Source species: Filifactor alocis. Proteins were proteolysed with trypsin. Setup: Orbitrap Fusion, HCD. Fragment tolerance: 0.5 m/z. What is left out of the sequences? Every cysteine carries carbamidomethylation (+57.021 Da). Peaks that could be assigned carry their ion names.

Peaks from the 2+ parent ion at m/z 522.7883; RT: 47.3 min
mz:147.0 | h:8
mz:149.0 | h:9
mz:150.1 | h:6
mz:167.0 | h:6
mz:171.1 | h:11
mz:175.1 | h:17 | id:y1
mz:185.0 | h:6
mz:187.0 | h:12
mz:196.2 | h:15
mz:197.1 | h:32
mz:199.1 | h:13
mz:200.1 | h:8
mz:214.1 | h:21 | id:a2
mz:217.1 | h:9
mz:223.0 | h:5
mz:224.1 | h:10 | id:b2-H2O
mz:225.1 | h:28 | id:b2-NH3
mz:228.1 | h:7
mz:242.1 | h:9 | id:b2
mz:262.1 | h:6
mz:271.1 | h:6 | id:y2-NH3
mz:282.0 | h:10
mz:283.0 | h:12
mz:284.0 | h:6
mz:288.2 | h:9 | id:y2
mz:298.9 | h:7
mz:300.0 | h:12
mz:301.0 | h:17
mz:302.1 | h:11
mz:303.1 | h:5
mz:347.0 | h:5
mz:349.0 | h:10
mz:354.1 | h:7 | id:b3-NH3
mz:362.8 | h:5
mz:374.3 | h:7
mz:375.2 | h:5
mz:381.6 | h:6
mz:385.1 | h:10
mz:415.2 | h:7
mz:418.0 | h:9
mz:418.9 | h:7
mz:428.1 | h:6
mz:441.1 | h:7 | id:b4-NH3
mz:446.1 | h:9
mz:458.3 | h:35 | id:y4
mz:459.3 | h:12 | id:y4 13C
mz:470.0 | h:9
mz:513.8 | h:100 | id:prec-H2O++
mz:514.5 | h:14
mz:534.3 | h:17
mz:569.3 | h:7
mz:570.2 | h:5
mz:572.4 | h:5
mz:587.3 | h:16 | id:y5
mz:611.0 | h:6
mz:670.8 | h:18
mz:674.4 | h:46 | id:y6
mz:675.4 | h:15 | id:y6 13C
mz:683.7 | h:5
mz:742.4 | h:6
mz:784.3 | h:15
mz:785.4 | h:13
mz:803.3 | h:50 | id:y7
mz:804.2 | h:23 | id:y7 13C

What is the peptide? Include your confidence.
#1 QLESEGLIR [0.99]

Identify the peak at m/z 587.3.
m/z 587.3 = y5; the last 5 residues (EGLIR), charge 1+.